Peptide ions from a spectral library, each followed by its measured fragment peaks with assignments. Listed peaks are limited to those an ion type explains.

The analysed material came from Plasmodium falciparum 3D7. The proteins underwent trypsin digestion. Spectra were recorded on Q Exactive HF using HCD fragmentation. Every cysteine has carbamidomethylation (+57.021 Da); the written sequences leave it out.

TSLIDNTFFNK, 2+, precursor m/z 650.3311
120.081	100	F immonium
129.102	58	y1-H2O
130.086	23	y1-NH3
147.113	35	y1
161.092	25	a2
171.077	17	b2-H2O
189.087	26	b2
244.130	8	y2-NH3
261.155	44	y2
284.160	36	b3-H2O
302.171	9	b3
313.113	20	internal DNT-H2O
331.125	16	internal DNT
408.226	27	y3
555.291	12	y4
770.383	8	y6
885.409	19	y7
998.494	11	y8
Confidence in the match: secure, 99%

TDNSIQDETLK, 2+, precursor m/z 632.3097
101.071	32	Q immonium
102.056	33	E immonium
129.103	99	y1-H2O
130.086	32	y1-NH3
147.113	63	y1
189.087	79	a2
217.082	100	b2
260.197	26	y2
328.115	19	internal DET-H2O
331.123	19	b3
346.128	18	internal DET
361.244	27	y3
373.136	21	internal QDE
400.145	23	b4-H2O
490.291	16	y4
605.314	41	y5
716.348	36	y6-NH3
733.374	43	y6
846.467	28	y7
933.487	24	y8
Confidence in the match: secure, 99%

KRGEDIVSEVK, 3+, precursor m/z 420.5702
102.056	25	E immonium
112.088	9	R-NH3 immonium
129.102	100	y1-H2O
130.087	43	y1-NH3
147.113	43	y1
246.181	38	y2
285.138	21	b5-NH3 2+
293.652	12	b5 2+
316.149	6	internal VSE
357.215	7	y3-H2O
462.255	21	y4
471.270	5	b4
561.326	10	y5
568.289	6	b5-H2O
569.269	20	b5-NH3
586.292	34	b5
699.380	9	b6
Confidence in the match: secure, 99%